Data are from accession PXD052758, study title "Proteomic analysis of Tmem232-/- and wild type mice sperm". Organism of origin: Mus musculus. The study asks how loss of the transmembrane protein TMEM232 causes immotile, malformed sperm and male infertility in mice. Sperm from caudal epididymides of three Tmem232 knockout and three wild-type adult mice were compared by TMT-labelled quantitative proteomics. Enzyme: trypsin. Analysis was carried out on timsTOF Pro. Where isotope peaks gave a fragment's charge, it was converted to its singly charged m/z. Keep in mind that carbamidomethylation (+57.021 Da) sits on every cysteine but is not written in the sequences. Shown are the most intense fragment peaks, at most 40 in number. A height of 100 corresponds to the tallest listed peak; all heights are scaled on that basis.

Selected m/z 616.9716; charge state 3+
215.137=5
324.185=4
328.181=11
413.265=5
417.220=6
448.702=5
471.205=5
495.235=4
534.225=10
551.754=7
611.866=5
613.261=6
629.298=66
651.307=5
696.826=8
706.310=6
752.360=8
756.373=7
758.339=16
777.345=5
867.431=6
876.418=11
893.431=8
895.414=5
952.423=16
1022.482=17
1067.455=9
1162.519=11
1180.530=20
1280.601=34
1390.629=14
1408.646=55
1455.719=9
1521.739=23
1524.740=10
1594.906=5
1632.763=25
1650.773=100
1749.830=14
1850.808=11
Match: VVELEVLDGHEPDGGQR 0.99
Explained intensity: 68%
Bond coverage: 11 of 16
Specificity: one end was not made by the enzyme
Order not fixed by the main ion series: E5-V6, P12-D13, G14-R17
Explained peaks: 417.220 = y4, 629.298 = y6, 758.339 = y7, 895.414 = y8, 952.423 = y9, 1067.455 = y10, 534.225 = y10^2, 1180.530 = y11, 1408.646 = y13, 1521.739 = y14, 1650.773 = y15, 1749.830 = y16, 328.181 = b3, 1162.519 = y11-H2O, 1390.629 = y13-H2O, 752.360 = y14-H2O^2, 1632.763 = y15-H2O